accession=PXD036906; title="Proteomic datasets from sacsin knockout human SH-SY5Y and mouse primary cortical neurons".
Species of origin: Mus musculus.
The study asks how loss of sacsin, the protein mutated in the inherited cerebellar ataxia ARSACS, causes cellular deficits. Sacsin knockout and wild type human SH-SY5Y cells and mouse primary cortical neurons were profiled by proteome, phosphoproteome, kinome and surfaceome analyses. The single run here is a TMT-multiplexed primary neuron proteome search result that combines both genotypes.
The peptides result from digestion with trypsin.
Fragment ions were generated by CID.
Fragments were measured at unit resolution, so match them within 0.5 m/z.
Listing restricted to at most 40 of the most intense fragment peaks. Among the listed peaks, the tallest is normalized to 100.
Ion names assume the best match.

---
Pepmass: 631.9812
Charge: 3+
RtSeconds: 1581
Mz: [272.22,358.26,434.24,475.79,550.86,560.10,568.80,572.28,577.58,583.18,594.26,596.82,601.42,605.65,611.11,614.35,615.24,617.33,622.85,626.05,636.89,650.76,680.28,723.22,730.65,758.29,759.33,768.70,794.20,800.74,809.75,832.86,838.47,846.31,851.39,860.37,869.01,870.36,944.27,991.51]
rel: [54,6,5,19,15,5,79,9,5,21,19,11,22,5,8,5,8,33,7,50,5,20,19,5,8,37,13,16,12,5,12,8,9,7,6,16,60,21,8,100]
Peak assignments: y4 434.24 | y5 594.26 | y6 723.22 | y7 794.20 | y8(2+) 475.79 | y10(2+) 568.80 | y14(2+) 768.70 | b1 358.26 | b3 572.28 | b5 758.29 | b7 944.27 | b8(2+) 550.86 | b10(2+) 650.76 | b11(2+) 730.65 | b13(2+) 809.75 | b14(2+) 860.37 | b13-H2O(2+) 800.74 | b14-H2O(2+) 851.39 | precursor-H2O(3+) 626.05
Rank 1: (+229.16)-QTLGEGERAEC(+57.02)GTTR
Probability: 99%
Mods: a TMT 6/10/11-plex tag on the N-terminus and carbamidomethylation on C11; Chemical formula: C72[13C]4H129N24[15N]O29S; Theoretical neutral mass: 1892.9213 Da; Intensity explained: 45%; Bonds covered: 10 of 14; Source protein: SLIT-ROBO Rho GTPase-activating protein 3 (Srgap3, Q812A2); Protein's organism: Mus musculus; Neutral mass: 1892.922 Da